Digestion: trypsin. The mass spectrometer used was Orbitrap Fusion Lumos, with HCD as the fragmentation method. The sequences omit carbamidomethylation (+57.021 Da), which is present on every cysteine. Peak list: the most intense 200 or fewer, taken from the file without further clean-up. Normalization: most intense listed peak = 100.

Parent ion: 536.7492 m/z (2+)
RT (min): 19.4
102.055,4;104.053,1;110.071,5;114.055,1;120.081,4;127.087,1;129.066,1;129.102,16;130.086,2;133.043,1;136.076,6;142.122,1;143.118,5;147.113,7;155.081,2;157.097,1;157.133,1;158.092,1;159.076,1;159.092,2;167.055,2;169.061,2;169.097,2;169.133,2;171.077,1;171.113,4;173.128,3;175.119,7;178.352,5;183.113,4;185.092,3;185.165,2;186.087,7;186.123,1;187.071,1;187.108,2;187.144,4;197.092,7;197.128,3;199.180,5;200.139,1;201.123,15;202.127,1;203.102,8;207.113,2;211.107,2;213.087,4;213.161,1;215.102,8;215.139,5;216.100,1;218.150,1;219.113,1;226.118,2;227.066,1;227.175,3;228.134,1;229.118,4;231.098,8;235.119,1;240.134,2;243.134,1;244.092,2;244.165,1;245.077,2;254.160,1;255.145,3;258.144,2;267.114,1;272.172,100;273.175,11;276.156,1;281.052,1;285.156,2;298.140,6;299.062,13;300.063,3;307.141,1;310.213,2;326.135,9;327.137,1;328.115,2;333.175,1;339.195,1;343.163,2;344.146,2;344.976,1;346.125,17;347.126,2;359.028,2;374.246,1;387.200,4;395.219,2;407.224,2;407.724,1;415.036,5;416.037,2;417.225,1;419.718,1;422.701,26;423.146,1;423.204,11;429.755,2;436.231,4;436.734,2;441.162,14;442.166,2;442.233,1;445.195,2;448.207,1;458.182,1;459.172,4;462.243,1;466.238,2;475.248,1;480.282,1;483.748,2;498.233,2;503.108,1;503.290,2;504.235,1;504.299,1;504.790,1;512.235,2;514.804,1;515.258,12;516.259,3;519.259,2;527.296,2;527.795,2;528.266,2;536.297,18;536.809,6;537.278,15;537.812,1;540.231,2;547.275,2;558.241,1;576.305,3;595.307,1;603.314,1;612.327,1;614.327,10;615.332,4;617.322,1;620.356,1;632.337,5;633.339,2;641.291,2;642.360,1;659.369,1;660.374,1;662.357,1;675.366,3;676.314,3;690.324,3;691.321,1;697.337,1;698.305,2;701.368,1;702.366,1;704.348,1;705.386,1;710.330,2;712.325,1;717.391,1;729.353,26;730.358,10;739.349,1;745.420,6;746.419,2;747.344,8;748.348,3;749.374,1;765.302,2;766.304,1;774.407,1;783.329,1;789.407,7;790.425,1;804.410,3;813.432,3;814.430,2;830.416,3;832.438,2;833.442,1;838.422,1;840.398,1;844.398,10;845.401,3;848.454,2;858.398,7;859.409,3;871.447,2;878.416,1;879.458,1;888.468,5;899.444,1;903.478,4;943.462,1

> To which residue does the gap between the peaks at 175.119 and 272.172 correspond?
The peaks are 97.053 apart, matching proline (P) with residue mass 97.053.

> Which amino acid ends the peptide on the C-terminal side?
Arginine (R).

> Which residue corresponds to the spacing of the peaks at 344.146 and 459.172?
A gap of 115.026 fits aspartate (D), residue mass 115.027.

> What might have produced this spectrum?
[Acetyl]-ATEDVQDPR
How sure: very high

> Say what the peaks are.
102.055 immonium E, 114.055 b(1), 158.092 y(1)-NH3, 175.119 y(1), 187.108 a(2), 197.092 b(2)-H2O, 215.102 b(2), 254.160 y(2)-H2O, 255.145 y(2)-NH3, 272.172 y(2), 273.175 y(2)+i, 326.135 b(3)-H2O, 327.137 b(3)-H2O+i, 328.115 TED-H2O internal, 343.163 DVQ internal, 344.146 b(3), 346.125 TED internal, 347.126 TED internal+i, 387.200 y(3), 441.162 b(4)-H2O, 442.166 b(4)-H2O+i, 445.195 TEDV internal, 459.172 b(4), 498.233 y(4)-NH3, 515.258 y(4), 516.259 y(4)+i, 540.231 b(5)-H2O, 558.241 b(5), 614.327 y(5), 615.332 y(5)+i, 712.325 y(6)-NH3, 729.353 y(6), 730.358 y(6)+i, 858.398 y(7), 859.409 y(7)+i
Further peaks fit a co-eluting peptide: GQVLEVDGEK/2 at m/z 537.28, with 147.113 y(1), 186.087 b(2), 276.156 y(2), 285.156 b(3), 333.175 y(3), 448.207 y(4), 547.275 y(5), 676.314 y(6), 888.468 y(8)